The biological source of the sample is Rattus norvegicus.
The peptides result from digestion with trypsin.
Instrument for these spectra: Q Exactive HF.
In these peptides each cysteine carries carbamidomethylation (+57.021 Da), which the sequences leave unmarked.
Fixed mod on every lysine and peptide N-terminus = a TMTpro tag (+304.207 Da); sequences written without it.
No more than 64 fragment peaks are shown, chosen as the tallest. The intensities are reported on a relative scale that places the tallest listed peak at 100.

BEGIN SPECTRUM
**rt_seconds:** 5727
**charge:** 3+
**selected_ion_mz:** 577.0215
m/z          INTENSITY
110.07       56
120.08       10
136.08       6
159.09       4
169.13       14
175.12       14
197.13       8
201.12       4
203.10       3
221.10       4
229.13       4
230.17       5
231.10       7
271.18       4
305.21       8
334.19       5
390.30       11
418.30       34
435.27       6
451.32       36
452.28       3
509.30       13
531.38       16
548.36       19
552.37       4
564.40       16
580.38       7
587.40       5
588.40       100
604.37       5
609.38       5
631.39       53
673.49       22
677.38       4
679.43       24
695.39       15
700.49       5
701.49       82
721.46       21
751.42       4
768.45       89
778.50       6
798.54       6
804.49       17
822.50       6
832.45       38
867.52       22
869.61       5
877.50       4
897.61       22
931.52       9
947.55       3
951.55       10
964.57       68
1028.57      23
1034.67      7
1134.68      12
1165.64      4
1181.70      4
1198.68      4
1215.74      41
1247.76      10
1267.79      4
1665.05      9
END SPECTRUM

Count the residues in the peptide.
Residues: 12.

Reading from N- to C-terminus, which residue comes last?
That is arginine (R).

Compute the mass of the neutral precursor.
1728.043 Da, the result of (m/z minus 1.00728) times 3.

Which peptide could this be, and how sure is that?
LIGLPVHM(+15.99)LFLR
Chance of being right: 99%

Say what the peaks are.
immonium H 110.07, immonium F 120.08, int PV-CO 169.13, y(1) 175.12, int PV 197.13, y(2)-NH3 271.18, whole tag 305.21, int PVH 334.19, a(1) 390.30, b(1) 418.30, y(3) 435.27, b(2) 531.38, y(4) 548.36, b(3) 588.40, y(5)-CH4SO 631.39, a(4) 673.49, y(5) 695.39, b(4) 701.49, y(6)-CH4SO 768.45, b(5) 798.54, y(6) 832.45, y(7)-CH4SO 867.52, a(6) 869.61, b(6) 897.61, y(7) 931.52, y(8)-CH4SO 964.57, y(8) 1028.57, b(7) 1034.67, y(10)-CH4SO 1134.68, b(8) 1181.70, y(10) 1198.68, y(11)-CH4SO 1247.76

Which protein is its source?
Uncharacterized protein C6orf136 homolog (Q6MG12), residues 90 to 101 (shared; other genes: 2).

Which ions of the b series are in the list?
b1, b2, b3, b4, b5, b6, b7 and b8.

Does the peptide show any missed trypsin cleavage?
None were missed.